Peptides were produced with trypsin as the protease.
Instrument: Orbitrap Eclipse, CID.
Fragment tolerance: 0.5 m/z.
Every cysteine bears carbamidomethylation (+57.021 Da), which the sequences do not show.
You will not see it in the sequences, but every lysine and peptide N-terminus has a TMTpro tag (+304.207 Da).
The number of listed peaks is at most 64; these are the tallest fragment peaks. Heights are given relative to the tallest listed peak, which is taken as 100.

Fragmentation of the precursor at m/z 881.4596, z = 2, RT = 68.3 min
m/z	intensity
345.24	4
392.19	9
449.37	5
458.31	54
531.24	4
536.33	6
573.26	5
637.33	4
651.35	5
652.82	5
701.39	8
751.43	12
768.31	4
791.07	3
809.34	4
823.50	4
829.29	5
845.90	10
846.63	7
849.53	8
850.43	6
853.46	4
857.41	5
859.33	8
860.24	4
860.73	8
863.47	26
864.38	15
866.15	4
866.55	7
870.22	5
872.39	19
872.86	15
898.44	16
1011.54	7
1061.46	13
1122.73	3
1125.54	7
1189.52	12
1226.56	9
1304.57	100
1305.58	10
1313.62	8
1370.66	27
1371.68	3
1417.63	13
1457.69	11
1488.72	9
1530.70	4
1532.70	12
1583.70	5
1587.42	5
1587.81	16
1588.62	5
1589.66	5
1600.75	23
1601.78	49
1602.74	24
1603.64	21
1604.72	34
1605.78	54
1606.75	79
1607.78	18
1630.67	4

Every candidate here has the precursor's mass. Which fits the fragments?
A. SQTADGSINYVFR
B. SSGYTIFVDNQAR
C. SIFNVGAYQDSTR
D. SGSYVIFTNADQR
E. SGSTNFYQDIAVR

E. In terms of matched b and y ions, the counts are 6 for A, 6 for B, 5 for C, 7 for D and 22 for E.

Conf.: confident, 99%
Peak assignments:
345.24	y3
392.19	b1
449.37	b2
458.31	y4
536.33	b3
573.26	y5
637.33	b4
701.39	y6
751.43	b5
864.38	y7
872.39	precursor-H2O++
898.44	b6
1011.54	y8
1061.46	b7
1125.54	y9
1189.52	b8
1226.56	y10
1304.57	b9
1305.58	b9 iso1
1313.62	y11
1370.66	y12
1371.68	y12 iso1
1417.63	b10
1488.72	b11
1587.81	b12
1588.62	b12 iso1